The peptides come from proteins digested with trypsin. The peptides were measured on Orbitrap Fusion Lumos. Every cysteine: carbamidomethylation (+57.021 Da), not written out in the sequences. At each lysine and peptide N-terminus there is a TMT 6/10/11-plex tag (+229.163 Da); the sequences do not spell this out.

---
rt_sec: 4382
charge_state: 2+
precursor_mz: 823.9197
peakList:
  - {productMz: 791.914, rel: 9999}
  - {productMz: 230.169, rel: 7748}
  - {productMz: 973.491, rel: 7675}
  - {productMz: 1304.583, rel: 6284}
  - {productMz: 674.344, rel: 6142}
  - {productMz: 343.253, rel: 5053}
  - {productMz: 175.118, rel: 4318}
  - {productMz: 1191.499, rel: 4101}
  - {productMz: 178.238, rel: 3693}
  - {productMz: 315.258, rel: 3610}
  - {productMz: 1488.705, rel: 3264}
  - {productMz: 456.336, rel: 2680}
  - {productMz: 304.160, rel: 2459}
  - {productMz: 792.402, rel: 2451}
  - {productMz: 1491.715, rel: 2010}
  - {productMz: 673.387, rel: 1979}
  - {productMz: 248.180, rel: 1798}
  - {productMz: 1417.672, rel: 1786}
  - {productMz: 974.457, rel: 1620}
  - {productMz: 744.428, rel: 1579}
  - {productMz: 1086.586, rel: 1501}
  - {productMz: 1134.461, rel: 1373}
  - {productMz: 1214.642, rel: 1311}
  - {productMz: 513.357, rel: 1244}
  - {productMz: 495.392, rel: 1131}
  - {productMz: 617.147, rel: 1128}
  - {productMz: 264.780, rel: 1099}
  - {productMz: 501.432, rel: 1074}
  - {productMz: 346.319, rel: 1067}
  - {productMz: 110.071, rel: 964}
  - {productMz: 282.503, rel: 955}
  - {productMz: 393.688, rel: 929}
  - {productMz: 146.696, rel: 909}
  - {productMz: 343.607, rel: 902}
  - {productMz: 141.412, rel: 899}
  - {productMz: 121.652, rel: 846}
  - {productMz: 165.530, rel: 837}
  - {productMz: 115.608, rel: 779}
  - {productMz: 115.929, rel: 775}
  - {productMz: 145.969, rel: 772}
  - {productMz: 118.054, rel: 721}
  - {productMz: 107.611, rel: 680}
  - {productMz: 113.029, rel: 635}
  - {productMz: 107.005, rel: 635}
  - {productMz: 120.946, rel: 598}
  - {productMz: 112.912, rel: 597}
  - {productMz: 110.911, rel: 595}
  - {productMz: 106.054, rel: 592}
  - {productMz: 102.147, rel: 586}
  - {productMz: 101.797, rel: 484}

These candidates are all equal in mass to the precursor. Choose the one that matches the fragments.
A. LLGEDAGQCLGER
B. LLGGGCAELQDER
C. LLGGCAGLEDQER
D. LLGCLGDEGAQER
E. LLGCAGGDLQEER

LLGCAGGDLQEER, labeled E. The counts of b and y ions that match are 7 for A, 7 for B, 7 for C, 9 for D and 14 for E.

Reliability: 99%
Peak annotations: y1 = 175.12, cleaved tag = 230.17, y2 = 304.16, a1 = 315.26, b1 = 343.25, b2 = 456.34, b3 = 513.36, b4 = 673.39, y5 = 674.34, b5 = 744.43, b8 = 973.49, y9 = 974.46, b9 = 1086.59, y11 = 1191.50, b10 = 1214.64, y12 = 1304.58